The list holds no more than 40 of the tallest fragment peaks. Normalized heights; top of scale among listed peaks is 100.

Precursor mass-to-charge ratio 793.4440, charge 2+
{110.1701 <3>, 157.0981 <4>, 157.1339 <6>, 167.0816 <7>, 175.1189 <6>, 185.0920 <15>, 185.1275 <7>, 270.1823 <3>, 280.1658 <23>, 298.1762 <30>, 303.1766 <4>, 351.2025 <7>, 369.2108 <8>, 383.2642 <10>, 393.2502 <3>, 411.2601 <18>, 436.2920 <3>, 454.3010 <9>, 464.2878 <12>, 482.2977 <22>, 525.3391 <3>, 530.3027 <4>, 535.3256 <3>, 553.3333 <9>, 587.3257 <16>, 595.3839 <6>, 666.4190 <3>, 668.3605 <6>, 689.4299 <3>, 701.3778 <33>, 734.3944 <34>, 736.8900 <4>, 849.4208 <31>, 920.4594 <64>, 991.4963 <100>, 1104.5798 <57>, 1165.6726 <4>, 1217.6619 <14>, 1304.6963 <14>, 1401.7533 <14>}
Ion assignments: y1 +R 175.1189, y2 +Q 303.1766, y4 +NL 530.3027, y5 +G 587.3257, y6 +F 734.3944, y7 +D 849.4208, y8 +A 920.4594, y9 +A 991.4963, y10 +L 1104.5798, y11 +L 1217.6619, y12 +S 1304.6963, y13 +P 1401.7533, y13++ 701.3778, y14++ +A 736.8900, b2 +IA 185.1275, b4 +PS 369.2108, b5 +L 482.2977, b6 +L 595.3839, b7 +A 666.4190, b4-H2O 351.2025, b5-H2O 464.2878, a2 157.1339, a5 454.3010, internal PS-CO 157.0981, internal PS-H2O 167.0816, internal PS 185.0920, internal PSL-H2O 280.1658, internal PSL 298.1762, internal PSLL 411.2601, internal PSLLAA 553.3333
Match: IAPSLLAADFGNLQR
Confidence: secure, 99%
Intensity explained: 93% | Backbone bonds with an ion: 13 of 14 | Protein's organism: Cellulophaga lytica | Measured neutral mass: 1584.873 Da

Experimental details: Species in the dataset: Cellulophaga lytica and Pseudosulfitobacter pseudonitzschiae. Sample conditions: material: cells from agar colonies; medium: RMAR agar (1.2% agar). The proteins underwent trypsin digestion. Tandem mass spectra were obtained on Orbitrap Exploris 480 by means of HCD fragmentation.